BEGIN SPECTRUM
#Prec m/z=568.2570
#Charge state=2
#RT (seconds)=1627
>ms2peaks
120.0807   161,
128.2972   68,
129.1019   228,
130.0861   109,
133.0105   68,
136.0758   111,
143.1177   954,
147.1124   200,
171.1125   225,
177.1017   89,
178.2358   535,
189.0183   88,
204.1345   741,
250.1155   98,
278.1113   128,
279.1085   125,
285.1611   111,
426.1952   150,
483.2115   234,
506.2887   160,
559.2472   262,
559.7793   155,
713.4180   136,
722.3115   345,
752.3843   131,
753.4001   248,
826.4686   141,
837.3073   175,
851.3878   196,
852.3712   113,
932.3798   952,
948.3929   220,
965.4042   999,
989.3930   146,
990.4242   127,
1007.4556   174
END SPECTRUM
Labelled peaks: y1 +K at 147.1124, y2 +G at 204.1345, y5 +AFD(+21.98) at 559.2472, y6 +Y at 722.3115, y8 +NE at 965.4042, y8(2+) at 483.2115, b2 +GL at 171.1125, b3 +N at 285.1611, b8 at 932.3798, b9 +G at 989.3930, y1-H2O at 129.1019, y1-NH3 at 130.0861, a2 at 143.1177, imm. F at 120.0807, imm. Y at 136.0758
Assignment: GLNEYAFDGK and a sodium ion in place of a proton (+21.982 Da), position not fixed by the fragments
Confidence in the match: 0.90
Protein: Uncharacterized protein (I4F81_012472, A0ACC3CIR9)
Measured neutral mass: 1134.499 Da

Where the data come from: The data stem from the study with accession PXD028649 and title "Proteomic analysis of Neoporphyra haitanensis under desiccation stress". Taxonomy: Pyropia haitanensis. Digested with trypsin. The instrument in this experiment was Orbitrap Fusion Lumos; ions were fragmented by HCD.